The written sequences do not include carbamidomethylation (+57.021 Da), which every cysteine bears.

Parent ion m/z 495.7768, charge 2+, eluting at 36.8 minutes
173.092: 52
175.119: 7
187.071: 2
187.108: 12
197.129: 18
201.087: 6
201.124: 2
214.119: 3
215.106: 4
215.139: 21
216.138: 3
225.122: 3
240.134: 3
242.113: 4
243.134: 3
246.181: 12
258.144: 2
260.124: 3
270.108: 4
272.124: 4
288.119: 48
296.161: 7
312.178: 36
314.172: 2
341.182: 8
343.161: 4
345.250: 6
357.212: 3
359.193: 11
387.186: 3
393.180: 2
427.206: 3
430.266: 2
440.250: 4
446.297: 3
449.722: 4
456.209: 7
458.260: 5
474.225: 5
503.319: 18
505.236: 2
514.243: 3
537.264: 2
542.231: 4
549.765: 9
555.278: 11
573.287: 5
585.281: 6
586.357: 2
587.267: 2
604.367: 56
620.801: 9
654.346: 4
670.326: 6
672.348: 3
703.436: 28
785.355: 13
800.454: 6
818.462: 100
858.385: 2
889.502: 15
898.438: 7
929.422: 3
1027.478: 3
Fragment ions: y2 +VK at 246.18; y3 +V at 345.25; y4 +T at 446.30; y5 +G at 503.32; y6 +T at 604.37; y7 +V at 703.44; y8 +D at 818.46; y9 +A at 889.50; b2 +TA at 173.09; b3 +D at 288.12; b4 +V at 387.19; y6-H2O at 586.36; y8-H2O at 800.45; b3-H2O at 270.11; a3 at 260.12; a4 at 359.19; int AD at 187.07; int VT at 201.12; int VTG-H2O at 240.13; int VTG at 258.14; int GTVV at 357.21
Peptide: TADVTGTVVK
Posterior probability: 0.99
Error: -0.3 ppm; Matched intensity: 58%; Bonds covered: 8 of 9; Source protein: Elongation factor Tu (tufA, O66429); Species: Aquifex aeolicus; Residues whose order the peaks leave open: V9-K10

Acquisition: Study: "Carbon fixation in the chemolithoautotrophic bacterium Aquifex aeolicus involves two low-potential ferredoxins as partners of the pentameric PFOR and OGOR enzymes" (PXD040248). Sample from Aquifex aeolicus. Recorded for this sample: strain: VF5; material: cells; medium: SME mineral medium with H2/CO2 and thiosulfate; time: late exponential phase; extract: soluble fraction. Protease for the digest: trypsin. Setup: Q Exactive, HCD.